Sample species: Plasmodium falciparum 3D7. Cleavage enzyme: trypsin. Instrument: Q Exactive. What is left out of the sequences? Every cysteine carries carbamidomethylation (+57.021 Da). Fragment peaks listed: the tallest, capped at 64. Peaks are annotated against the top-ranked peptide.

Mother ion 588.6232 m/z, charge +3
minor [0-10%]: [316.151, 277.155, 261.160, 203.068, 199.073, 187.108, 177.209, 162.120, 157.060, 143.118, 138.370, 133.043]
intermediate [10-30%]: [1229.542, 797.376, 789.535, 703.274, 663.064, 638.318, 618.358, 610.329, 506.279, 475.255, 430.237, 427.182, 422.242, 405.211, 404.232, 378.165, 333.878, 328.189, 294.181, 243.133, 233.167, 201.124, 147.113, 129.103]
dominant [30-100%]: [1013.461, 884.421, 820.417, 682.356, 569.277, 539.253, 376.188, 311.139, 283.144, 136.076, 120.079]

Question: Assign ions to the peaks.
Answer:
y1: 147.113
y2: 294.181
y3: 422.242
y4: 569.277
y5: 682.356
y7: 884.421
y8: 1013.461
b2: 311.139
b4: 539.253
b5: 638.318
y1-H2O: 129.103
y2-NH3: 277.155
y3-H2O: 404.232
y3-NH3: 405.211
y5-CH4SO: 618.358
y7-CH4SO: 820.417
a2: 283.144
a5: 610.329
int SD: 203.068
int FL-CO: 233.167
int LE: 243.133
int FL: 261.160
int SDL: 316.151
int LDV: 328.189
int FLD: 376.188
int FLDV: 475.255
Imm-F: 120.079
Imm-Y: 136.076

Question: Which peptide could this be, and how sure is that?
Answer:
- YFLDVLESDLM[+15.9949]QFK - 99%

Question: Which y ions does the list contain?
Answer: y1, y2, y3, y4, y5, y7 and y8.

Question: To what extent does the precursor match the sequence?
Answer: The m/z calculates to 588.6235, so the error is -0.6 ppm.

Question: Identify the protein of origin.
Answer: Merozoite surface protein 1 (MSP1, Q8I0U8), residues 1386 to 1399.